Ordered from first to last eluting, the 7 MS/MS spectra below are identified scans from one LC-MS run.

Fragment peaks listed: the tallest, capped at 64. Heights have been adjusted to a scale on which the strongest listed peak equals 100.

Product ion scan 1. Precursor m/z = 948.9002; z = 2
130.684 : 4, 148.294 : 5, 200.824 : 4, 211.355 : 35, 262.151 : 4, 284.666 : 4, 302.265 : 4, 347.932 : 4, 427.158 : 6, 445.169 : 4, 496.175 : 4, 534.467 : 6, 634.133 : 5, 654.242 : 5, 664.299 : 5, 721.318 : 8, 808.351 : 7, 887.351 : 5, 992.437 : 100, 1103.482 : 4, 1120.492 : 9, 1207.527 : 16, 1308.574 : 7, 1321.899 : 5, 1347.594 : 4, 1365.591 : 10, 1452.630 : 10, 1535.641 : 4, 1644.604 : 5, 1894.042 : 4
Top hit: DGSGGASGTSQPSSGGGSSNSR
Confidence in the match: fairly confident, 90%
Annotated peaks: 992.437 (y11) | 1207.527 (y13) | 1452.630 (y16) | 1365.591 (y15) | 1120.492 (y12) | 721.318 (y8) | 808.351 (y9) | 1308.574 (y14) | 427.158 (b6-H2O) | 887.351 (b11-H2O) | 664.299 (y7) | 262.151 (y2) | 445.169 (b6) | 1347.594 (y15-H2O)

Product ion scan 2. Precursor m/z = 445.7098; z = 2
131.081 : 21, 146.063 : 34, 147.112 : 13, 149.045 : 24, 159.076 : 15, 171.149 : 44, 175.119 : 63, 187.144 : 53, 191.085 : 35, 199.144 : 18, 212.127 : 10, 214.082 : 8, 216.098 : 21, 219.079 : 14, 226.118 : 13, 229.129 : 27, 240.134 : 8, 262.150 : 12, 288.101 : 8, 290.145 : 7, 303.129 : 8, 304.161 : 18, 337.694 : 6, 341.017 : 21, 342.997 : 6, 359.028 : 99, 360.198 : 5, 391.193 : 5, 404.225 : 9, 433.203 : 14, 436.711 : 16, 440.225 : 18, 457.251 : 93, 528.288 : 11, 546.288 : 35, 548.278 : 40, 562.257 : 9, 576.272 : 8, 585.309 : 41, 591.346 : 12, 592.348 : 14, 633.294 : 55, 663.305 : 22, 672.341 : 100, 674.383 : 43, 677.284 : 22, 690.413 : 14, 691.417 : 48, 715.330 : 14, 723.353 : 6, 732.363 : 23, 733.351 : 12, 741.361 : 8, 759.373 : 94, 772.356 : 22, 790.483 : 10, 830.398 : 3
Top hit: MSSGAPQGR
Confidence in the match: confident, 99%
Annotated peaks: 672.341 (y7) | 759.373 (y8) | 457.251 (y4) | 175.119 (y1) | 585.309 (y6) | 191.085 (a2) | 229.129 (y4^2+) | 216.098 (internal-SGA) | 440.225 (y4-NH3) | 219.079 (b2) | 226.118 (internal-GAP) | 528.288 (y5) | 741.361 (y8-H2O) | 303.129 (internal-SSGA) | 288.101 (b3-H2O) | 360.198 (y3)

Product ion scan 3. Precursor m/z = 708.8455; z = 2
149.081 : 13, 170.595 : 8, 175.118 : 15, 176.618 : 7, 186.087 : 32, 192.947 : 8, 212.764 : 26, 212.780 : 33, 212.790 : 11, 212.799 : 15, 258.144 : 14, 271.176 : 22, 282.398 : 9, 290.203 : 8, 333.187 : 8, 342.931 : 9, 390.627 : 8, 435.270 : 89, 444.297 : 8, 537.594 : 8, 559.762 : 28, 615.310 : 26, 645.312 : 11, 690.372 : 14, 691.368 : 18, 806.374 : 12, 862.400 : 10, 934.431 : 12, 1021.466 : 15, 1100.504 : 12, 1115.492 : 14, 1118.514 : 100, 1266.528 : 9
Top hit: GAGLPSQNSNTGTGR
Confidence in the match: confident, 99%
Annotated peaks: 1118.514 (y11) | 186.087 (b3) | 559.762 (y11^2+) | 175.118 (y1) | 1021.466 (y10) | 934.431 (y9) | 806.374 (y8) | 1100.504 (y11-H2O) | 333.187 (y3)

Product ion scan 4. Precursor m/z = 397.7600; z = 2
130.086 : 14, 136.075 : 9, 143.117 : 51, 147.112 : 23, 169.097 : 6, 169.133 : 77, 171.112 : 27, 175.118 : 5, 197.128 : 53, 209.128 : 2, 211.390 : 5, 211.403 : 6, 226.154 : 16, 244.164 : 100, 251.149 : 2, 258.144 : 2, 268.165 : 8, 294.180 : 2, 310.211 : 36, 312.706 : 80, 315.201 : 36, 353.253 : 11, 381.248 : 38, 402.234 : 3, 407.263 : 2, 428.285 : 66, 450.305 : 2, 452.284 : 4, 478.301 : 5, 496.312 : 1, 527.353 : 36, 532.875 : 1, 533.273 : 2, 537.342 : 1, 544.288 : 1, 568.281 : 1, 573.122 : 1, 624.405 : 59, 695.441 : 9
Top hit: VAPVIAPK
Confidence in the match: confident, 99%
Annotated peaks: 244.164 (y2) | 312.706 (y6^2+) | 169.133 (internal-PV-CO) | 428.285 (y4) | 624.405 (y6) | 197.128 (internal-PV) | 143.117 (a2) | 381.248 (internal-APVI) | 315.201 (y3) | 527.353 (y5) | 310.211 (internal-PVI) | 171.112 (b2) | 147.112 (y1) | 226.154 (y2-H2O) | 130.086 (y1-NH3) | 695.441 (y7) | 268.165 (b3) | 169.097 (internal-AP) | 478.301 (internal-PVIAP)

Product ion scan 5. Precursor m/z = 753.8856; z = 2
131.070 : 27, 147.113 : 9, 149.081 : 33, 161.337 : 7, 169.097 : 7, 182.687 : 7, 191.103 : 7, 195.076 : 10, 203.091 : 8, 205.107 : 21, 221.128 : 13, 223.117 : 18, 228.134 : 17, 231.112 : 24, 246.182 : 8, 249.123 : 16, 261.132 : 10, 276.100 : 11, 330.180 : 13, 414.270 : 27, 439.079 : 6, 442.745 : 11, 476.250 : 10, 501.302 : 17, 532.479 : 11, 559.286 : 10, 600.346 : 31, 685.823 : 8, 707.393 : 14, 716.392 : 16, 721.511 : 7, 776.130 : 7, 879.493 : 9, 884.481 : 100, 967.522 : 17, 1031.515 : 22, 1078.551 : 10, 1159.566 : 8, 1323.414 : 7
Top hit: FTVQM[+15.9949]PASQSPAVK
Confidence in the match: confident, 99%
Annotated peaks: 884.481 (y9) | 414.270 (y4) | 231.112 (b2-H2O) | 1031.515 (y10) | 967.522 (y10-CH4SO) | 228.134 (internal-VQ) | 501.302 (y5) | 249.123 (b2) | 716.392 (y7) | 221.128 (a2) | 330.180 (b3-H2O) | 442.745 (y9^2+) | 276.100 (internal-QM[+15.9949]) | 559.286 (b5-CH4SO) | 476.250 (b4) | 147.113 (y1) | 1159.566 (y11) | 246.182 (y2) | 169.097 (internal-PA)

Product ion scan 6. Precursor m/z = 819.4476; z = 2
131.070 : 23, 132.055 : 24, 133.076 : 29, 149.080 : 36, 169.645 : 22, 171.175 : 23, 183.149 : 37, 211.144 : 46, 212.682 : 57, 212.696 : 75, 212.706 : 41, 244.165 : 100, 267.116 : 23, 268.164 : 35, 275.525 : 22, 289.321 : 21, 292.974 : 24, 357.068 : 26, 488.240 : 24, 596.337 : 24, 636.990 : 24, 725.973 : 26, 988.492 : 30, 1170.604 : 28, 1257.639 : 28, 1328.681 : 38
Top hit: LPVASQASQGTGSPIPK
Confidence in the match: fairly confident, 90%
Annotated peaks: 244.165 (y2) | 211.144 (b2) | 1328.681 (y14) | 183.149 (a2) | 268.164 (internal-PVA) | 1170.604 (y12) | 1257.639 (y13) | 596.337 (b6)

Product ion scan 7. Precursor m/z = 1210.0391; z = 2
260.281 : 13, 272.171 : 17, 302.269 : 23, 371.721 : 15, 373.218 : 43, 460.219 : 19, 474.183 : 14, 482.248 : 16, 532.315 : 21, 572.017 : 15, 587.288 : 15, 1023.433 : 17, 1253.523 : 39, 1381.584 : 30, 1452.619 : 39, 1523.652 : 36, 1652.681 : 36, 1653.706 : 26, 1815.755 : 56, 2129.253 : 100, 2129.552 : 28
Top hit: VGQGYVYEAAQTEQDEYDTPR
Confidence in the match: fairly confident, 90%
Annotated peaks: 1815.755 (y15) | 373.218 (y3) | 1452.619 (y12) | 1253.523 (y10) | 1523.652 (y13) | 1381.584 (y11) | 1023.433 (y8) | 272.171 (y2) | 474.183 (internal-TEQD)

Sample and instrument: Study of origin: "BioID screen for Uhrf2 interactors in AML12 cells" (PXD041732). The sample material stems from Mus musculus. Experimental condition: strain: AML12; material: hepatocyte cell line cells; genotype: doxycycline-inducible Uhrf2-BioID; treatment: doxycycline + MG-132; dose: doxycycline 10 ug/ml, MG-132 5 uM; medium: DMEM, 10% FBS, 1% penicillin/streptomycin, 50 uM biotin; extract: streptavidin pull-down of biotinylated proteins. Cleavage enzyme: trypsin. Instrument used: Q Exactive HF.